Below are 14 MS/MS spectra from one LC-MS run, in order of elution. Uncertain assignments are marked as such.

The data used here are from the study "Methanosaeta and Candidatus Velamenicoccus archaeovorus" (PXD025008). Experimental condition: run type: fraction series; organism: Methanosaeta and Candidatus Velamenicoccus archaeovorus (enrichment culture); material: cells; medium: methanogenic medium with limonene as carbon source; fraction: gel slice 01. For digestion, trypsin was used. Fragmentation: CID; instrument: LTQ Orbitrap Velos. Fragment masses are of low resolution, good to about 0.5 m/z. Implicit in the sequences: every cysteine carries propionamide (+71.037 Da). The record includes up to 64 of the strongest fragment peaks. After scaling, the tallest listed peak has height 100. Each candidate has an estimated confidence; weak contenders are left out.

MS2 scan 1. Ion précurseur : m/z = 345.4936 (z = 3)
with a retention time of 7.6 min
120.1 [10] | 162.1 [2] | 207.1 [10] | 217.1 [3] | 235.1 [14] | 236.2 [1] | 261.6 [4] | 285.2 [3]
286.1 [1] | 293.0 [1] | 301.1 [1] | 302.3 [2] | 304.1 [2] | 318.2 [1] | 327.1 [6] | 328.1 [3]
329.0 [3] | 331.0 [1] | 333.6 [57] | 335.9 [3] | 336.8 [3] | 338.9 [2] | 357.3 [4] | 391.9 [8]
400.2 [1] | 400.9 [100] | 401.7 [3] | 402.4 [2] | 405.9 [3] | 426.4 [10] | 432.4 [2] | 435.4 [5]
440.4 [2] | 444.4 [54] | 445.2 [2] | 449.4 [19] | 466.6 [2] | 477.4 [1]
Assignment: FSSGSHAEGR
Confidence: 99%
Peak labels: 120.1 imm(F), 207.1 a2, 235.1 b2, 285.2 y5++, 357.3 y7++, 391.9 y8-H2O++, 400.9 y8++, 444.4 y9++

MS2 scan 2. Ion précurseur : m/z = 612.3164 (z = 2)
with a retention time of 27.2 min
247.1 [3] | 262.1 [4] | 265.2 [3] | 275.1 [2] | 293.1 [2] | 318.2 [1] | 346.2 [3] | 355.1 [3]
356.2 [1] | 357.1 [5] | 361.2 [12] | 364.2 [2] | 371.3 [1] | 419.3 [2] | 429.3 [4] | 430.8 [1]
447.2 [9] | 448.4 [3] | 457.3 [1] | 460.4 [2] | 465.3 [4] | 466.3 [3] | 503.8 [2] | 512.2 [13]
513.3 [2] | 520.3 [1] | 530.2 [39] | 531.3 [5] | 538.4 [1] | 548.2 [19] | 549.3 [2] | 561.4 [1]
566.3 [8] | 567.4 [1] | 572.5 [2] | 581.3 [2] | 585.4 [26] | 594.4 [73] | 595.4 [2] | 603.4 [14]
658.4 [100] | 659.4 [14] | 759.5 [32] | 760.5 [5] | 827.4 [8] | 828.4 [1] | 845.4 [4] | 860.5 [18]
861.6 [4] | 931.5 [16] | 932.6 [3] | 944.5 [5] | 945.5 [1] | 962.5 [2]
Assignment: EYATTPTVVSR
Confidence: 99%
Peak labels: 262.1 y2, 265.2 a2, 293.1 b2, 346.2 b3-H2O, 361.2 y3, 364.2 b3, 447.2 b4-H2O, 448.4 b4-H2O isotope, 465.3 b4, 548.2 b5-H2O or y10++, 566.3 b5, 567.4 b5 isotope, 603.4 parent-H2O++, 658.4 y6, 659.4 y6 isotope, 759.5 y7, 760.5 y7 isotope, 845.4 b8-H2O, 860.5 y8, 861.6 y8 isotope, 931.5 y9, 932.6 y9 isotope, 944.5 b9-H2O, 945.5 b9-H2O isotope, 962.5 b9

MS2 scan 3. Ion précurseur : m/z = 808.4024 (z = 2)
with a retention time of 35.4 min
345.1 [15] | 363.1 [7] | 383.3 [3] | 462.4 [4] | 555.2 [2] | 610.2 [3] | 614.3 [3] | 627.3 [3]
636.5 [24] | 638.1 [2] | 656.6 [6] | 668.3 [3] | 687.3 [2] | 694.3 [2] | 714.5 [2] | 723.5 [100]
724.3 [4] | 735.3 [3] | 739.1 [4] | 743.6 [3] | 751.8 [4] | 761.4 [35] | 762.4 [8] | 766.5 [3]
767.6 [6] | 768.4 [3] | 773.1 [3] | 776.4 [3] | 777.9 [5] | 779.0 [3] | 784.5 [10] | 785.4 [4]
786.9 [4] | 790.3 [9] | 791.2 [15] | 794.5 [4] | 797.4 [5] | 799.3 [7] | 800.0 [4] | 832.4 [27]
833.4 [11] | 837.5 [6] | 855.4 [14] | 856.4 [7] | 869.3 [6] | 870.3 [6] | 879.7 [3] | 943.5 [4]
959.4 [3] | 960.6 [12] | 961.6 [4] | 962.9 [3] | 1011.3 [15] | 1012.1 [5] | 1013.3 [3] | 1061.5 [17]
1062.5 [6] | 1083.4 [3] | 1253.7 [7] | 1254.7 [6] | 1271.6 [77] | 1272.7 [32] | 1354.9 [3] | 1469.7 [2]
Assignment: AVCPLTQAPSDVTDK
Confidence: 99%
Peak labels: 345.1 b3, 363.1 y3, 462.4 y4, 555.2 b5, 636.5 y12++, 723.5 y13++, 761.4 y7, 762.4 y7 isotope, 766.5 b7-H2O, 773.1 y14++, 784.5 b7, 785.4 b7 isotope, 832.4 y8, 833.4 y8 isotope, 837.5 b8-H2O, 855.4 b8, 856.4 b8 isotope, 960.6 y9, 961.6 y9 isotope, 1061.5 y10, 1062.5 y10 isotope, 1271.6 y12, 1272.7 y12 isotope, 1469.7 b14

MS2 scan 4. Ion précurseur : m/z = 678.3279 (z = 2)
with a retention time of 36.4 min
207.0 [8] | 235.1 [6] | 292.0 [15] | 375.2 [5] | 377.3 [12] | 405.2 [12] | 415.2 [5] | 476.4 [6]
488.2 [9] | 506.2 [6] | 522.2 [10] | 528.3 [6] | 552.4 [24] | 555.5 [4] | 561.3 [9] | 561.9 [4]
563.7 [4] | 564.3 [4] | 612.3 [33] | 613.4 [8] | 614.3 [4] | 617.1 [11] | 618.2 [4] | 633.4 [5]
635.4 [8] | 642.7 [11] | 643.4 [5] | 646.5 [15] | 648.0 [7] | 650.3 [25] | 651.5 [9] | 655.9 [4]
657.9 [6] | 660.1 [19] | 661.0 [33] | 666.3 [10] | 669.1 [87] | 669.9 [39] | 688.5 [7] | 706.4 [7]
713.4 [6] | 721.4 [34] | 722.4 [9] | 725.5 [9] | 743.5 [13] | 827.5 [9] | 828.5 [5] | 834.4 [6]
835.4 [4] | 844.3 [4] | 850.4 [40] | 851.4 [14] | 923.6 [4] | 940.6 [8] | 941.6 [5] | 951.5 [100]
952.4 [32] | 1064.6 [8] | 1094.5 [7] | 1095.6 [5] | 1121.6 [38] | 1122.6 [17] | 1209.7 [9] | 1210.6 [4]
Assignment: AYGLTEAQM(ox)LDK
Confidence: 99%
Peak labels: 207.0 a2, 235.1 b2, 292.0 b3, 375.2 y3, 377.3 a4, 405.2 b4, 476.4 y8++, 488.2 b5-H2O, 506.2 b5, 522.2 y4, 552.4 y10-H2O++, 561.3 y10++, 633.4 y5-NH3, 635.4 b6, 642.7 y11++, 650.3 y5, 651.5 y5 isotope, 669.1 parent-H2O++, 688.5 b7-H2O, 706.4 b7, 721.4 y6, 722.4 y6 isotope, 834.4 b8, 850.4 y7, 851.4 y7 isotope, 951.5 y8, 952.4 y8 isotope, 1064.6 y9, 1094.5 b10, 1095.6 b10 isotope, 1121.6 y10, 1122.6 y10 isotope

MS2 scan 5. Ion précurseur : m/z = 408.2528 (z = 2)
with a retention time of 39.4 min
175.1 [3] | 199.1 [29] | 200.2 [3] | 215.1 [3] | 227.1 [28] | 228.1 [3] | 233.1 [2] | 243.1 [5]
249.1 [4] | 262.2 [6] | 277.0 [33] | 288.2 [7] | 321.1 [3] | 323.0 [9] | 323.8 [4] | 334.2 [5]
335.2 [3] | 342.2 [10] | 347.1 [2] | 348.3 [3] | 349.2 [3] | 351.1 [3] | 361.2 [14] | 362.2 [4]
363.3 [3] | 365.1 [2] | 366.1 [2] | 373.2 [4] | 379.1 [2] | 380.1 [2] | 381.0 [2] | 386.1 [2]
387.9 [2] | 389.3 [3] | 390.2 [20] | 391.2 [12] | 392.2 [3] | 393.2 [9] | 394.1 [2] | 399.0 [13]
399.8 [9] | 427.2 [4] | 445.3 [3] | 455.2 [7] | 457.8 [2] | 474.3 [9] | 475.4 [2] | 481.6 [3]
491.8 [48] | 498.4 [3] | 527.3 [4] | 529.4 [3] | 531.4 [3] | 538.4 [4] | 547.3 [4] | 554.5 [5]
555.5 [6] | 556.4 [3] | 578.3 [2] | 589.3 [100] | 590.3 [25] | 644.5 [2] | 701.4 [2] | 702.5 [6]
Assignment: LLDIVSR
Confidence: 99%
Peak labels: 175.1 y1, 199.1 a2, 227.1 b2, 262.2 y2, 342.2 b3, 361.2 y3, 362.2 y3 isotope, 399.0 parent-H2O++, 455.2 b4, 474.3 y4, 475.4 y4 isotope, 554.5 b5, 589.3 y5, 590.3 y5 isotope, 702.5 y6

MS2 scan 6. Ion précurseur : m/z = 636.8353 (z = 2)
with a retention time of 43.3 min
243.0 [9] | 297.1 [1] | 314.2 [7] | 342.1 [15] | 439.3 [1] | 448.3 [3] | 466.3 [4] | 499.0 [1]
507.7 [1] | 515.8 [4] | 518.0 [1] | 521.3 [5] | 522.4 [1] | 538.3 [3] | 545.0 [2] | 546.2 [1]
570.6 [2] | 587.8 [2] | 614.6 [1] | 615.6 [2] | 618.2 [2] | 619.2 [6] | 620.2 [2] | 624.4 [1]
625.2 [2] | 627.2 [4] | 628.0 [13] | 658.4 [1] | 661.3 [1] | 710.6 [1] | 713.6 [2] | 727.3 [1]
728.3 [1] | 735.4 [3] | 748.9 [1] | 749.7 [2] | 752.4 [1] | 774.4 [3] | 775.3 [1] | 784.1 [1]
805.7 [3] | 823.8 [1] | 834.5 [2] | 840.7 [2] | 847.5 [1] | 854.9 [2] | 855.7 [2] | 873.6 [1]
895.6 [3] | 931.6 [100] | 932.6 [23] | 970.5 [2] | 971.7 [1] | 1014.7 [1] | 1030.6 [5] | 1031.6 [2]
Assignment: GGQVPVVDFAGAR
Confidence: 99%
Peak labels: 243.0 b3, 314.2 a4, 342.1 b4, 466.3 y9++, 515.8 y10++, 538.3 b6, 618.2 y6-H2O, 619.2 y6-NH3, 620.2 y6-NH3 isotope, 628.0 parent-H2O++, 931.6 y9, 932.6 y9 isotope, 1030.6 y10, 1031.6 y10 isotope

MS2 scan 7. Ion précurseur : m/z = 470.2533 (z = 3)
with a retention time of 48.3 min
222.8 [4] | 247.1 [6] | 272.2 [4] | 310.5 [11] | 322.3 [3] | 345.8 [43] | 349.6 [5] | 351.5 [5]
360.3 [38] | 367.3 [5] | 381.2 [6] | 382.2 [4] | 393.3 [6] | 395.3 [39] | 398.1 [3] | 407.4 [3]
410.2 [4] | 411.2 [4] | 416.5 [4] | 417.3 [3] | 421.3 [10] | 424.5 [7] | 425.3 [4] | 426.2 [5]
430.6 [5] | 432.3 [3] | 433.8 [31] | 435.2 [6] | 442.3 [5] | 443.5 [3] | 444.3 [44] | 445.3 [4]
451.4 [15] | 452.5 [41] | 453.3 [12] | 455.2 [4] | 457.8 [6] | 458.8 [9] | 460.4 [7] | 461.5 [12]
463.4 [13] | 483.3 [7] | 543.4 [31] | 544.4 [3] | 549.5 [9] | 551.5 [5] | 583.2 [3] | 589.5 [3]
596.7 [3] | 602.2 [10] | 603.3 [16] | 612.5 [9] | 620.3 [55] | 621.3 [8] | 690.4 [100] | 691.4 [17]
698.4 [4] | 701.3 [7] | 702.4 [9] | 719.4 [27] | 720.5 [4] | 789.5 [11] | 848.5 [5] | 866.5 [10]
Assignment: NATYVAVFVPAEK
Confidence: 99%
Peak labels: 310.5 b6++, 345.8 y6++, 360.3 b7++, 395.3 y7++, 433.8 b8++, 444.3 y4, 445.3 y4 isotope, 483.3 b9++, 543.4 y5, 544.4 y5 isotope, 549.5 b5, 603.3 y11-H2O++ or b6-NH3, 612.5 y11++, 620.3 b6, 621.3 b6 isotope, 690.4 y6, 691.4 y6 isotope, 702.4 b7-NH3, 719.4 b7, 720.5 b7 isotope, 789.5 y7, 848.5 b8-H2O, 866.5 b8

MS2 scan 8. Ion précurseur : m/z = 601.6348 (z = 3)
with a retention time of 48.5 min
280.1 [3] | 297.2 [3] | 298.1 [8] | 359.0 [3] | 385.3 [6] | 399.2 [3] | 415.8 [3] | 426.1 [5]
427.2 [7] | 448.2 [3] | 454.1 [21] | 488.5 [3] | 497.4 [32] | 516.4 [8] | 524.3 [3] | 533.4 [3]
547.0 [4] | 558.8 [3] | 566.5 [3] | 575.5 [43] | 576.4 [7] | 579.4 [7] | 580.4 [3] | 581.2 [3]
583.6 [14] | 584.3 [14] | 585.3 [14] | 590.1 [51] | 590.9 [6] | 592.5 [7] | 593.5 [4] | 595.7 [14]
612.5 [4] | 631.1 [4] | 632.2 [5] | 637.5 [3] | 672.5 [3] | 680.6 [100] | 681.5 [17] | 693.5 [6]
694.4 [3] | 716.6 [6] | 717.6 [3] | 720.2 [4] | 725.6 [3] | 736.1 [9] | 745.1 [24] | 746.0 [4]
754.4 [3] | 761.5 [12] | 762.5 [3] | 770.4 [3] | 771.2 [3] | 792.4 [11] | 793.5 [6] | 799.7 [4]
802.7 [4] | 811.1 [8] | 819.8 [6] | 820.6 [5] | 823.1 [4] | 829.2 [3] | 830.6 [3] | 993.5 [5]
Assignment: QWEPIGVYNHMTTVK
Confidence: 99%
Peak labels: 298.1 b2-NH3, 426.1 b3-H2O, 448.2 y4, 454.1 y12+++, 497.4 y8++, 575.5 y10++, 579.4 y5, 580.4 y5 isotope, 595.7 parent-H2O+++, 680.6 y12++, 736.1 y13-H2O++, 745.1 y13++, 792.4 b7-H2O, 793.5 b7-H2O isotope, 993.5 y8

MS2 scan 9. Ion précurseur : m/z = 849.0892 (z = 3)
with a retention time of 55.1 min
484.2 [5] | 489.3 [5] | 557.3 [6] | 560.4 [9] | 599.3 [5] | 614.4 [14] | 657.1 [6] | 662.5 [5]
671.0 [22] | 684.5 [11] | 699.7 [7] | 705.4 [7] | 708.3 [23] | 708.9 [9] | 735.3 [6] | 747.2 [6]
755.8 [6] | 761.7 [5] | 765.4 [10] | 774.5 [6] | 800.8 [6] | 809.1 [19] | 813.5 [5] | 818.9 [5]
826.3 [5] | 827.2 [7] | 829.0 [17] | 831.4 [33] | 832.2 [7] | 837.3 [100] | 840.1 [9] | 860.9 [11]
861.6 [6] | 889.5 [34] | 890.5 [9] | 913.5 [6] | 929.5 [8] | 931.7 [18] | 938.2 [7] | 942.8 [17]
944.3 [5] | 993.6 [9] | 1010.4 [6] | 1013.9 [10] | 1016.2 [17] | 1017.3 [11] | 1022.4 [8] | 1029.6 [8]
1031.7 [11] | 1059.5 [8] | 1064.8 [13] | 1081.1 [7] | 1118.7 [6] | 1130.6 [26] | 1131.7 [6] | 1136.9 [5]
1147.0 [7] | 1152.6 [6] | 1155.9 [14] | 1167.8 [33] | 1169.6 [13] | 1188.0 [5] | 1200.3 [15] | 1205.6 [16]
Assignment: AGGAQVSLCASNPLSTQDDVAASLAK
Confidence: 99%
Peak labels: 484.2 b6, 489.3 y5, 560.4 y6, 614.4 b13++, 671.0 b14++, 684.5 b8, 708.3 y14++, 774.5 y8, 809.1 y16++, 829.0 b17++, 889.5 y9, 890.5 y9 isotope, 929.5 b10, 931.7 y18++, 993.6 b20++, 1031.7 y20++, 1064.8 b22++, 1081.1 y21++, 1118.7 y11, 1130.6 b12, 1131.7 b12 isotope, 1155.9 b24-H2O++, 1200.3 b25++ or y24-H2O++, 1205.6 y12

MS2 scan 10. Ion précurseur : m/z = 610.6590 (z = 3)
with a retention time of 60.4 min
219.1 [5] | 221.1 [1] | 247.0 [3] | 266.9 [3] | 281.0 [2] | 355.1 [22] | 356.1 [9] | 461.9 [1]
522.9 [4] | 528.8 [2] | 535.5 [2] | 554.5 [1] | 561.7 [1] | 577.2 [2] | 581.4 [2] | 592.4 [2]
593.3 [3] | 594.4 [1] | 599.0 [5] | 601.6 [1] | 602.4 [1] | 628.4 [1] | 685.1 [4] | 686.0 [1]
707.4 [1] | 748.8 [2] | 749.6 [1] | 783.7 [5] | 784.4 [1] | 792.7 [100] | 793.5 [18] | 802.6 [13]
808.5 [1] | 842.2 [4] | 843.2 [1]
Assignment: FVSQTDTEVLAHLIEK
Confidence: 90%
Peak labels: 219.1 a2, 247.0 b2, 685.1 y12++, 792.7 y14++

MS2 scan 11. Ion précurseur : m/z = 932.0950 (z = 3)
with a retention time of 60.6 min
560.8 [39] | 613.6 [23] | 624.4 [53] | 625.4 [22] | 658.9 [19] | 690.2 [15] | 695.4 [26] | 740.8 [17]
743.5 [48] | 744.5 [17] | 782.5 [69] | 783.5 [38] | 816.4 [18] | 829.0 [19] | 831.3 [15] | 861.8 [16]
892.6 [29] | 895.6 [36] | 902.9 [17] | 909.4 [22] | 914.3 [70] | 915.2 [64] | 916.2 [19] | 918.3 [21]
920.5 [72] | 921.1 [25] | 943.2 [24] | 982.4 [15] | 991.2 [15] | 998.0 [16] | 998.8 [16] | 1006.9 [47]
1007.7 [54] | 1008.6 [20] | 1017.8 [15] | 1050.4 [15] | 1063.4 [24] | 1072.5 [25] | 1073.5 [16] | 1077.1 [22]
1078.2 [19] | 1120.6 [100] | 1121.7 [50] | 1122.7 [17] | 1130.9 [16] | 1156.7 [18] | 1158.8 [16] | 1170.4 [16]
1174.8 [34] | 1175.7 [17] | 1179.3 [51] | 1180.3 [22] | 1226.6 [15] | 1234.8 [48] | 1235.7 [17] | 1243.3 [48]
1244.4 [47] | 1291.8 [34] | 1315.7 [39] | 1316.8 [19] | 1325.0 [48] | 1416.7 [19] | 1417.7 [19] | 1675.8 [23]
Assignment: MSTYM(ox)LAEETAATSGNPQLSAWQYK
Confidence: 65%
Not ruled out: M(ox)STYMLAEETAATSGNPQLSAWQYK, probability 30%
Peak labels, assuming the first: 624.4 y4, 625.4 y4 isotope, 690.2 y12++, 695.4 y5, 740.8 y13++, 743.5 b6, 744.5 b6 isotope, 782.5 y6, 783.5 y6 isotope, 829.0 b16-H2O++, 861.8 y16++, 895.6 y7, 991.2 y18++, 1006.9 b19++, 1072.5 b9, 1073.5 b9 isotope, 1077.1 b21-H2O++, 1120.6 y9, 1121.7 y9 isotope, 1156.7 y21++, 1170.4 b22-H2O++, 1179.3 b22++, 1226.6 b11-H2O, 1234.8 y10, 1235.7 y10 isotope, 1243.3 b23++, 1291.8 y11, 1315.7 b12, 1316.8 b12 isotope, 1325.0 b24++, 1416.7 b13, 1417.7 b13 isotope

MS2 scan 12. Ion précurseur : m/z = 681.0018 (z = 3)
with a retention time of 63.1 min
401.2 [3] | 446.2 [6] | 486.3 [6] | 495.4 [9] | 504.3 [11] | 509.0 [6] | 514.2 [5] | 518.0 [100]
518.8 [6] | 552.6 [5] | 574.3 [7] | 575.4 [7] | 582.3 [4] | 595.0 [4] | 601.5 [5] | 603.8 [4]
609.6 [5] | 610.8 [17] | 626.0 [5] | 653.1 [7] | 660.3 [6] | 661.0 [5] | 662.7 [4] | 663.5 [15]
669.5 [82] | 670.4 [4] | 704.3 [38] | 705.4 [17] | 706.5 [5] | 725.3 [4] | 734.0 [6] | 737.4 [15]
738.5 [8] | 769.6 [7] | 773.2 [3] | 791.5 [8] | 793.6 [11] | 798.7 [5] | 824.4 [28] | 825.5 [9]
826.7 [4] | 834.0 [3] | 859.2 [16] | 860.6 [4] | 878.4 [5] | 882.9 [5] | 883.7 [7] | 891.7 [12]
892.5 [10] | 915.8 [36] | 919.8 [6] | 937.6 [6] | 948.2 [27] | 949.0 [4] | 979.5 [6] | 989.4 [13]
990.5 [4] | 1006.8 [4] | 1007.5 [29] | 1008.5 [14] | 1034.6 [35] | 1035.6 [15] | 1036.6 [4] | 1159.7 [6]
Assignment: FEVQAESSEPLSYQWLK
Confidence: 99%
Peak labels: 446.2 y3, 486.3 b4-H2O, 495.4 b9-H2O++, 504.3 b4 or b9++, 518.0 y8++, 574.3 y4, 575.4 b5, 626.0 y10++, 669.5 y11++, 704.3 b6, 705.4 b6 isotope, 734.0 y12++, 737.4 y5, 738.5 y5 isotope, 769.6 y13++, 824.4 y6, 825.5 y6 isotope, 878.4 b8, 891.7 b15++, 937.6 y7, 948.2 b16++, 989.4 b9-H2O, 990.5 b9-H2O isotope, 1007.5 b9, 1008.5 b9 isotope, 1034.6 y8, 1035.6 y8 isotope

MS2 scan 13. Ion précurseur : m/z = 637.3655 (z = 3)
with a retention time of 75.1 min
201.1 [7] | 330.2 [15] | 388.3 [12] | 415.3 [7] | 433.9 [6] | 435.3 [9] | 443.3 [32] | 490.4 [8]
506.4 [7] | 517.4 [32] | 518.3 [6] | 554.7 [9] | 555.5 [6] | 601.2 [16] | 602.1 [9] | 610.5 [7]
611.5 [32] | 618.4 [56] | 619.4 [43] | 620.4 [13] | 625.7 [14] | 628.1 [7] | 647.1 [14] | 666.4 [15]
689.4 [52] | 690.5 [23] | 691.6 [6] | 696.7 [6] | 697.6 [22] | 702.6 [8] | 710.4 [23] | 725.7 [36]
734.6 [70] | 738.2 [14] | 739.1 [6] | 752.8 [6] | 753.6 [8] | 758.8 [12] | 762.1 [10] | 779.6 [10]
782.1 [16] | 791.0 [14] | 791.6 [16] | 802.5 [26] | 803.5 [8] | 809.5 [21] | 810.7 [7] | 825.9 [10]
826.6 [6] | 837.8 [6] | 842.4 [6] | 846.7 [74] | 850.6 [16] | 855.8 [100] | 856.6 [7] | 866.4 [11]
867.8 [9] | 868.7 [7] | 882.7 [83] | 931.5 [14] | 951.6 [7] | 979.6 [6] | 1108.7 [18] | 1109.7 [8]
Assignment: SLEIPAVVGLEIATEQIK
Confidence: 99%
Peak labels: 201.1 b2, 330.2 b3, 388.3 y3, 415.3 a4, 433.9 b9++, 443.3 b4, 490.4 b10++, 517.4 y4, 518.3 y4 isotope, 601.2 y11++ or y5-NH3, 611.5 b12++, 618.4 y5, 647.1 b13++, 689.4 y6, 690.5 y6 isotope, 697.6 b14++, 710.4 b7, 734.6 y14++, 762.1 b15++, 782.1 y15-H2O++, 791.0 y15++, 802.5 y7, 803.5 y7 isotope, 809.5 b8, 810.7 b8 isotope, 825.9 b16++, 855.8 y16++, 866.4 b9, 882.7 b17++, 931.5 y8, 979.6 b10, 1108.7 b11, 1109.7 b11 isotope

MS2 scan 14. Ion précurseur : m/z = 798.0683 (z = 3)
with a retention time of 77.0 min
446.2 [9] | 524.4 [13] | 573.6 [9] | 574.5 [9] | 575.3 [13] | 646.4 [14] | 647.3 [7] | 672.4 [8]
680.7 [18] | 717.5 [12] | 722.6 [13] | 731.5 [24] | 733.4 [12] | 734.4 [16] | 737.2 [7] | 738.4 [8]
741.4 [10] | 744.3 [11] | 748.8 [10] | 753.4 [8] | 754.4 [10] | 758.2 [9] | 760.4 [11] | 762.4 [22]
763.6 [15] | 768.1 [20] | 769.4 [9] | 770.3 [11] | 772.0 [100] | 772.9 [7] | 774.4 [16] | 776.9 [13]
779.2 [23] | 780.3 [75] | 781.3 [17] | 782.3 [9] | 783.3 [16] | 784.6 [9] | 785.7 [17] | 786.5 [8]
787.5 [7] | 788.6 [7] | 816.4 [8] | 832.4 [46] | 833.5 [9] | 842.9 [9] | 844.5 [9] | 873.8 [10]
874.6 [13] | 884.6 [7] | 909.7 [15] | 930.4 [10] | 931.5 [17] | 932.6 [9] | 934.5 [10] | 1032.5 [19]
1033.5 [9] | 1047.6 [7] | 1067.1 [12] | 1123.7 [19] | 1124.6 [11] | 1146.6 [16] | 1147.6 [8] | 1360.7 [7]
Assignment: CFDPSLSLLVDVTVDAAEDALK
Confidence: 99%
Peak labels: 446.2 y4, 575.3 y5, 646.4 y6, 647.3 y6 isotope, 717.5 y7, 731.5 b13++, 734.4 b6, 772.0 b14-H2O++, 832.4 y8, 833.5 y8 isotope, 909.7 b17++, 931.5 y9, 932.6 y9 isotope, 934.5 b8, 1032.5 y10, 1033.5 y10 isotope, 1047.6 b9, 1067.1 b20++, 1123.7 b21++, 1146.6 b10, 1147.6 b10 isotope, 1360.7 b12